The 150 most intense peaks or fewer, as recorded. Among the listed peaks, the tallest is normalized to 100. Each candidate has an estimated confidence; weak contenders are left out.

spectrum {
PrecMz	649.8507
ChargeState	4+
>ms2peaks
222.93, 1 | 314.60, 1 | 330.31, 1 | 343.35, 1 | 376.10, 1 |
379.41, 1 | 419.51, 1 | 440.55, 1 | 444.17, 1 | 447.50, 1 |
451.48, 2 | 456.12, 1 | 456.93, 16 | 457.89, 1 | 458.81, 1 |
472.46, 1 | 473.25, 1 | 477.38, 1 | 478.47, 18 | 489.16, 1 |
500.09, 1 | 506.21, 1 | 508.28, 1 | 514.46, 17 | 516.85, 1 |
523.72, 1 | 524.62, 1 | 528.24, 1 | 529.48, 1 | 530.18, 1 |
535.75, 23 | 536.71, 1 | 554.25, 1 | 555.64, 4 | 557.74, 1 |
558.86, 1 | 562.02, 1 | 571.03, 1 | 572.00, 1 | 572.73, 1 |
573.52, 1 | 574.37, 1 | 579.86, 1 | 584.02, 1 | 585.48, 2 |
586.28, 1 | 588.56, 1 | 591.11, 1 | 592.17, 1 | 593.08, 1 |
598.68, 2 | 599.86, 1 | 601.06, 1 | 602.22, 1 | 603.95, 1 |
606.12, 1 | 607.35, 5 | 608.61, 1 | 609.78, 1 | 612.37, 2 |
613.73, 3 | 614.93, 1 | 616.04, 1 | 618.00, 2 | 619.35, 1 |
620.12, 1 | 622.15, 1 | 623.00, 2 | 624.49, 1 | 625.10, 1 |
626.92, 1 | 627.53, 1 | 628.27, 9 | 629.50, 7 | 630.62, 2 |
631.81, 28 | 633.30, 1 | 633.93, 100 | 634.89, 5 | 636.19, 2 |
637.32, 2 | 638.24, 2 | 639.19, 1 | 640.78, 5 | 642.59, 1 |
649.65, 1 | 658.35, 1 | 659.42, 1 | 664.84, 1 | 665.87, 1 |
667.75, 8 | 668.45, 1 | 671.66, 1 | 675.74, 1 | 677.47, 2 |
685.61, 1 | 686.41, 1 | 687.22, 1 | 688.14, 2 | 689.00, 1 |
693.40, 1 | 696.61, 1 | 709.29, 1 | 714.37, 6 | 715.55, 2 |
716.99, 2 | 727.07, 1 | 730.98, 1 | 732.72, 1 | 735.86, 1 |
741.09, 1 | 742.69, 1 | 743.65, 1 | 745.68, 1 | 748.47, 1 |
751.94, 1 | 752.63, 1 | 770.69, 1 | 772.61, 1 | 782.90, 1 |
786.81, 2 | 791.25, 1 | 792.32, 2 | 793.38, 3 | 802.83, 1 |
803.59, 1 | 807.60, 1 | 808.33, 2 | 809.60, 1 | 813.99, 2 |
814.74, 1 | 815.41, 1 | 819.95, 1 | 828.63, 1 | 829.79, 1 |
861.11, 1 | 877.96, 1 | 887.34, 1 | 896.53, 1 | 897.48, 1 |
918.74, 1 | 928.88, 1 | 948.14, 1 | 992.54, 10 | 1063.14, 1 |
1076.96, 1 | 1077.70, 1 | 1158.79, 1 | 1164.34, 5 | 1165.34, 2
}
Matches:
#1 [TMT6plex]-ILEEYDGDIGK[TMT6plex]M[Oxidation]NAEIRR [0.99]
PTMs: a TMT 6/10/11-plex tag on the N-terminus, a TMT 6/10/11-plex tag on K11 and oxidation on M12
Molecular formula: C106[13C]8H188N28[15N]2O36S
Monoisotopic mass: 2595.3732 Da
Mass error: +0.2 ppm
From protein: Glucose-signaling factor 2 (GSF2, Q04697)
Position in protein: 338-355
Protein's organism: Saccharomyces cerevisiae
Order taken from the database: I1-E4, Y5-D6, G7-D8, I9-G10, K11-R18
Peak identities: y10+++ 478.47; y12+++ 535.75; y14+++ 628.27; y8++ 631.81; b10++ 667.75; b4+ 714.37; b4+ isotope 715.55; y10++ 716.99; b6+ 992.54; b8+ 1164.34; b8+ isotope 1165.34

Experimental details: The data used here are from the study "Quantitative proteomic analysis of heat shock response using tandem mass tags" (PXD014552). The sample was sourced from Saccharomyces cerevisiae. Reduction (TCEP), alkylation (iodoacetamide), chloroform-methanol cleanup, trypsin digestion, Sep-Pak desalting, TMT 2-plex labelling, basic-pH C18 fractionation into super-fractions, nano-LC C18 on Orbitrap Fusion/Lumos with CID MS2 ion trap and SPS-HCD MS3 (multinotch). Sample conditions: run type: fraction series; method: TMT 2-plex, multinotch SPS-MS3, Orbitrap Fusion; fraction: super-fraction 1. Fragment tolerance: 0.5 m/z.